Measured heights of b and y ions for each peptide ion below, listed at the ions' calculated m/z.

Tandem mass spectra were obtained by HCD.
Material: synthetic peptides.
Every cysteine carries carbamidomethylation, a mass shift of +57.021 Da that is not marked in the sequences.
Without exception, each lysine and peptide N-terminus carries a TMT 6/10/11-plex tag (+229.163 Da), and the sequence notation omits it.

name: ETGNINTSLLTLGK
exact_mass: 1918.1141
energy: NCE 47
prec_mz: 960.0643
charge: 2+
mz: [359.213, 376.276, 433.297, 460.260, 517.282, 546.381, 631.325, 647.429, 744.409, 760.513, 858.452, 873.597, 959.500, 1046.532, 1159.616]
ab: [100, 31, 50, 31, 34, 19, 84, 14, 21, 6, 16, 1, 6, 6, 2]
ann: ["b1", "y1", "y2", "b2", "b3", "y3", "b4", "y4", "b5", "y5", "b6", "y6", "b7", "b8", "b9"]

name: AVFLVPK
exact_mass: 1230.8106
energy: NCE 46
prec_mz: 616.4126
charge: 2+
mz: [301.207, 376.276, 400.276, 473.328, 547.344, 572.397, 660.428, 685.481, 759.497, 832.549]
ab: [83, 26, 69, 100, 93, 8, 44, 1, 6, 2]
ann: ["b1", "y1", "b2", "y2", "b3", "y3", "b4", "y4", "b5", "y5"]

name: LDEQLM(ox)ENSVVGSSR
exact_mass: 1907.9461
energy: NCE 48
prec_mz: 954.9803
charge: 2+
mz: [175.119, 262.151, 343.254, 349.183, 406.204, 458.281, 505.273, 541.251, 587.324, 604.341, 691.373, 715.382, 805.416, 828.466, 934.459]
ab: [41, 12, 29, 5, 13, 100, 8, 2, 49, 30, 6, 57, 9, 17, 7]
ann: ["y1", "y2", "b1", "y3", "y4", "b2", "y5", "y10^2", "b3", "y6", "y7", "b4", "y8", "b5", "y9"]

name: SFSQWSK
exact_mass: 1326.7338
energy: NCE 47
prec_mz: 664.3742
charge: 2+
mz: [317.202, 376.276, 463.308, 464.271, 551.303, 649.387, 679.361, 777.446, 864.478, 865.441]
ab: [100, 48, 51, 43, 47, 22, 41, 5, 7, 7]
ann: ["b1", "y1", "y2", "b2", "b3", "y3", "b4", "y4", "y5", "b5"]